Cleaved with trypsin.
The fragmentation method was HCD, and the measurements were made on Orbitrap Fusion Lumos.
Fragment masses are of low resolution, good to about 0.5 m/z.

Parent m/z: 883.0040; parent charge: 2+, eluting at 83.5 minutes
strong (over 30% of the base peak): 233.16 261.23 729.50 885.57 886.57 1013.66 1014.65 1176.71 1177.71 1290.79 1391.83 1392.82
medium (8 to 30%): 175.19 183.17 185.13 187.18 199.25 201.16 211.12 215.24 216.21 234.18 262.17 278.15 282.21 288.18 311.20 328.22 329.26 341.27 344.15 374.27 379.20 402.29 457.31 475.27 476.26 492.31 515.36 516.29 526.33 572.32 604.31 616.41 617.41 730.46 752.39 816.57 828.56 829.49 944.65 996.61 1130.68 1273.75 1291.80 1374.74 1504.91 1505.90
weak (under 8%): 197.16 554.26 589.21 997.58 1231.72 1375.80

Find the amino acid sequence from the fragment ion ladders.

At charge 2+, a precursor m/z of 883.0040 gives a neutral mass of 1763.993 Da.

For the y series, read from the C-terminus and start from water plus a proton (19.018):
y1 175.19: +156.17 = R
y2 288.18: +112.99 = L/I
y3 402.29: +114.11 = N
y4 515.36: +113.07 = L/I
y5 616.41: +101.05 = T
y6 729.50: +113.09 = L/I
y7 828.56: +99.06 = V
y8 885.57: +57.01 = G
y9 1013.66: +128.09 = K/Q
y10 1176.71: +163.05 = Y
y11 1290.79: +114.08 = N
y12 1391.83: +101.04 = T
y13 1504.91: +113.08 = L/I
Remainder from the last y ion to MH+: 260.09 = possibly E + M, or F + L/I, or L/I + M(+15.99), or P + Y

We read the b series from the N-terminus, starting from a proton (1.007):
b2 261.23: +260.22 = possibly E + M, or F + L/I, or L/I + M(+15.99), or P + Y
b3 374.27: +113.04 = L/I
b4 475.27: +101.00 = T
b6 752.39: +277.12 = possibly N + Y

Partial sequence: [260.22 Da]LTNY(K/Q)GVLTLNLR. I and L are not distinguished.

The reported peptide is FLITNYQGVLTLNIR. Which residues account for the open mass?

260.22 Da is FL, whose residues add up to 260.152.
Calculated mass 1763.993 Da; observed 1763.993 Da.

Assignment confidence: near certain
Fragment ions: 175.19 is y1, 233.16 is a2, 261.23 is b2, 288.18 is y2, 374.27 is b3, 402.29 is y3, 457.31 is b4-H2O, 475.27 is b4, 515.36 is y4, 572.32 is b5-NH3, 616.41 is y5, 617.41 is y5 iso1, 729.50 is y6, 730.46 is y6 iso1, 752.39 is b6, 828.56 is y7, 829.49 is y7 iso1, 885.57 is y8, 886.57 is y8 iso1, 996.61 is y9-NH3, 997.58 is y9-NH3 iso1, 1013.66 is y9, 1014.65 is y9 iso1, 1176.71 is y10, 1177.71 is y10 iso1, 1273.75 is y11-NH3, 1290.79 is y11, 1291.80 is y11 iso1, 1374.74 is y12-NH3, 1375.80 is y12-NH3 iso1, 1391.83 is y12, 1392.82 is y12 iso1, 1504.91 is y13, 1505.90 is y13 iso1